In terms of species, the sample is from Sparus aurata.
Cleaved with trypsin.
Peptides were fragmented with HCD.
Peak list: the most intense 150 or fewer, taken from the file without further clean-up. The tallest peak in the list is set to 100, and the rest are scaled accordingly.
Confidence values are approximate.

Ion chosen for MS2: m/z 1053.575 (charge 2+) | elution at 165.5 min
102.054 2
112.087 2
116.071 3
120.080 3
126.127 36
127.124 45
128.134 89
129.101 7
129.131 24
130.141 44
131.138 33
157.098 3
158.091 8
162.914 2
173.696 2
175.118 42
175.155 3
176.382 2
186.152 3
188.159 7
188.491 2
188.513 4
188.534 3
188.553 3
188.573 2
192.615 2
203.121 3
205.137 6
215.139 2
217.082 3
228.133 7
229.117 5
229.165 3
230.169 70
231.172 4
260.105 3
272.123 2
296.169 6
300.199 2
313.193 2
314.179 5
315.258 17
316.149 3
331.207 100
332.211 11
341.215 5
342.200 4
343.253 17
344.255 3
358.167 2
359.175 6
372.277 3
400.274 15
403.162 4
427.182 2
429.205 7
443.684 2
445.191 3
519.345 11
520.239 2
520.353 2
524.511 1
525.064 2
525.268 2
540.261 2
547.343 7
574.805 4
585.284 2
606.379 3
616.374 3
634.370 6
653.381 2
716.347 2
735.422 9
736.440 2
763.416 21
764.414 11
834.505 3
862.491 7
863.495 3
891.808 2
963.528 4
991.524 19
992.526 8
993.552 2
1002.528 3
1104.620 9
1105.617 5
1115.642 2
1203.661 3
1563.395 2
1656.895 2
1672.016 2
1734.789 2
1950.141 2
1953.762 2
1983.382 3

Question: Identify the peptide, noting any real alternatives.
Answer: [+229.1629]-LGFSEVELVQMVVDGVR, very strong

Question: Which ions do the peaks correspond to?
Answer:
immonium E 102.05
immonium R-NH3 112.09
immonium F 120.08
reporter 126.13
reporter 127.12
reporter 128.13
int(GV-CO) 129.10
reporter 129.13
reporter 130.14
reporter 131.14
int(GV) 157.10
y(1)-NH3 158.09
y(1) 175.12
int(SE) 217.08
int(VQ) 228.13
int(EV) 229.12
cleaved tag 230.17
cleaved tag isotope 231.17
int(QM) 260.11
int(VDG) 272.12
y(3)-H2O 313.19
y(3)-NH3 314.18
a(1) 315.26
int(SEV) 316.15
y(3) 331.21
y(3) isotope 332.21
int(LVQ) 341.22
int(VEL) 342.20
b(1) 343.25
b(1) isotope 344.26
int(VQM) 359.18
a(2) 372.28
b(2) 400.27
y(4)-NH3 429.21
int(SEVE) 445.19
a(3) 519.35
a(3) isotope 520.35
b(3) 547.34
a(4) 606.38
b(4) 634.37
a(5) 735.42
b(5) 763.42
b(5) isotope 764.41
b(6) 862.49
b(6) isotope 863.50
a(7) 963.53
b(7) 991.52
b(7) isotope 992.53
y(9) 1002.53
b(8) 1104.62
b(8) isotope 1105.62